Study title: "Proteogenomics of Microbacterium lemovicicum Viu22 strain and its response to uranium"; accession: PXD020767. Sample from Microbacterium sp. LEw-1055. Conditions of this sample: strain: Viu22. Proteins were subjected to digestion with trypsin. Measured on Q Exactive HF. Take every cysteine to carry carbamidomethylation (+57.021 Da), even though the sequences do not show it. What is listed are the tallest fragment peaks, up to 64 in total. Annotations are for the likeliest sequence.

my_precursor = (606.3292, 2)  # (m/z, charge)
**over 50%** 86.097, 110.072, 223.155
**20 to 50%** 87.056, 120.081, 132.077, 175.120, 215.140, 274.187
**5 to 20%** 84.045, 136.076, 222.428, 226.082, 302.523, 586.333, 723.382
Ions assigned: 84.045 [immonium E-H2O]; 86.097 [immonium L/I]; 87.056 [immonium N]; 110.072 [immonium H]; 120.081 [immonium F]; 175.120 [y1+]; 215.140 [a2+]; 274.187 [y2+]; 586.333 [y5+]; 723.382 [b6+]
Suggested sequence: ELFVHPNTVR
How sure: good
Mods: none | Elemental formula: C55H86N16O15 | Matched intensity: 74% | Backbone bonds with an ion: 4 of 9 | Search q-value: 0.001 | Neutral mass: 1210.644 Da